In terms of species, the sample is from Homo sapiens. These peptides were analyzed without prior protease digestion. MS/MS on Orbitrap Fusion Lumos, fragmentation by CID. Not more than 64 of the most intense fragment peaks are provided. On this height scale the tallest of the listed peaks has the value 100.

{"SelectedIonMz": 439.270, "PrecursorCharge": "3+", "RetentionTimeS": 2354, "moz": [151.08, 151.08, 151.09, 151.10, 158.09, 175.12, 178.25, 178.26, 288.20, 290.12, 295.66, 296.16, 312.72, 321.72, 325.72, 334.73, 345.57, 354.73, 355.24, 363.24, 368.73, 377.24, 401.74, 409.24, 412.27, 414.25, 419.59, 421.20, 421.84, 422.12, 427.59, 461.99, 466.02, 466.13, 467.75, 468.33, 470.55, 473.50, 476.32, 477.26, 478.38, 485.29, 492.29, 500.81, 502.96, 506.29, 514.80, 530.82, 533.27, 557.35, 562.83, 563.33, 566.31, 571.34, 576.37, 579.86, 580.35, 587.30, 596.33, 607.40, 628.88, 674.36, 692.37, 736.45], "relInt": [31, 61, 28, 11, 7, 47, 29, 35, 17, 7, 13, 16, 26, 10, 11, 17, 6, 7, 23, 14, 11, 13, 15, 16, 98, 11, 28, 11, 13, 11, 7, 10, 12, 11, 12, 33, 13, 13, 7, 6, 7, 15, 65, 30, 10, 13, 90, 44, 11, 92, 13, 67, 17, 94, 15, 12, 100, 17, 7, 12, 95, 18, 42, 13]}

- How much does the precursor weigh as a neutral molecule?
  1314.788 Da = 3 × (m/z − 1.00728).

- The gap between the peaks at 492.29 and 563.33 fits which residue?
  The step is 71.04; alanine (A) has residue mass 71.04 and matches it.

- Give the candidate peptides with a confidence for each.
  1. RVVLREAGFLR (near certain)

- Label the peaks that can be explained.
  [(158.09, "y1-NH3+"), (175.12, "y1+"), (288.20, "y2+"), (312.72, "b5++"), (355.24, "b3+"), (368.73, "b6-NH3++"), (377.24, "b6++"), (468.33, "b4+"), (492.29, "y4+"), (506.29, "b9-NH3++"), (514.80, "b9++"), (530.82, "y9++"), (562.83, "b10-NH3++"), (563.33, "y5+"), (571.34, "b10++"), (580.35, "y10++"), (607.40, "b5-NH3+"), (674.36, "y6-H2O+"), (692.37, "y6+"), (736.45, "b6-NH3+")]